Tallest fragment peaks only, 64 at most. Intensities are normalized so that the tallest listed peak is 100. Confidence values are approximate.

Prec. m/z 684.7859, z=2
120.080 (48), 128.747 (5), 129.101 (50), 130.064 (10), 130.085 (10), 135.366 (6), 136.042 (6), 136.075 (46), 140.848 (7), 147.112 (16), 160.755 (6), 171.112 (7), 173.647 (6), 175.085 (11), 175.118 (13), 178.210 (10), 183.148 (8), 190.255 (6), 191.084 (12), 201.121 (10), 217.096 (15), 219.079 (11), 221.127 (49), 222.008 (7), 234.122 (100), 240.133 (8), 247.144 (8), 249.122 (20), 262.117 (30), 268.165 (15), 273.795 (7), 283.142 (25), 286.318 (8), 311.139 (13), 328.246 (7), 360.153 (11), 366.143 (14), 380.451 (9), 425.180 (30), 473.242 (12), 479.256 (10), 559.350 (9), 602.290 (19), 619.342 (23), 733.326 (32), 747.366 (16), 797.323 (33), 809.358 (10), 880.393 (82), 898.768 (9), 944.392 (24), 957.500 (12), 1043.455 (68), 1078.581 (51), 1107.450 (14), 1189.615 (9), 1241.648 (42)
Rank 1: NFYFM[+15.9949]EMNTR
Certainty: 55%
Other contenders: NFYFMEM[+15.9949]NTR (35%)
Positional isomers that this scan does not fully resolve.
Organism: Flavobacterium johnsoniae
Fragment annotation under the best match: y1 175.12, y6 797.32, y7 944.39, y8 1107.45, b2 262.12, b3 425.18, y6-CH4SO 733.33, y7-CH4SO 880.39, y8-CH4SO 1043.46, a2 234.12, Imm-F 120.08, Imm-Y 136.08

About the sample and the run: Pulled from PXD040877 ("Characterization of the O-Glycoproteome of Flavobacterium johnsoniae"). The sample was obtained from Flavobacterium johnsoniae UW101. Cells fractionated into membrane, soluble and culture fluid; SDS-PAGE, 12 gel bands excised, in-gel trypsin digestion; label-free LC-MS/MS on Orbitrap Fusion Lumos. Conditions of this sample: strain: UW101; material: soluble fraction; extract: SDS-PAGE gel bands, trypsin digest. Enzyme used for proteolysis: trypsin. Acquisition instrument: Orbitrap Fusion Lumos.